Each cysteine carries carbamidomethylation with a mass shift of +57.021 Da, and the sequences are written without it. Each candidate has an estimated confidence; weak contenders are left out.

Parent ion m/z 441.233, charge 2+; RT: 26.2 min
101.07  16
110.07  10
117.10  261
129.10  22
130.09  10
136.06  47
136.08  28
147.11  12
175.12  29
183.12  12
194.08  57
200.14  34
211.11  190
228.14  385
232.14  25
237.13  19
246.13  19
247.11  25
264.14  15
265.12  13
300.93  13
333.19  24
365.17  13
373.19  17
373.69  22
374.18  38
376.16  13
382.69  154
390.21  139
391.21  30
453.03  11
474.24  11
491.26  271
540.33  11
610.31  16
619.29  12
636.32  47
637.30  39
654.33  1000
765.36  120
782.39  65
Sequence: VQYTGTGR 99%
Molecular formula: C37H60N12O13 | Bond coverage: 7 of 7 | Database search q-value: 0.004 | From protein: Small ribosomal subunit protein uS9 (rpsI, A0AAW9JXT7) | Residues: 4-11 | Stretches of unproven order: none
Fragment matches: imm. Q (101.07) | imm. Y (136.08) | y1 (175.12) | a2 (200.14) | b2-NH3 (211.11) | b2 (228.14) | y2 (232.14) | y5-H2O²⁺ (237.13) | y5²⁺ (246.13) | YT-H2O internal (247.11) | YT internal (265.12) | y3 (333.19) | y7-H2O²⁺ (382.69) | y4 (390.21) | b3 (391.21) | b4-H2O (474.24) | y5 (491.26) | y6-H2O (636.32) | y6-NH3 (637.30) | y6 (654.33) | y7-NH3 (765.36) | y7 (782.39)

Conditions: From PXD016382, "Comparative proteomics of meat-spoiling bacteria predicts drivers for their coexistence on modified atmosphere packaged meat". Experimental condition: material: bacterial cells; medium: meat simulation medium; time: exponential growth phase. The digestion used trypsin. Instrument and fragmentation method: Q Exactive HF-X, HCD.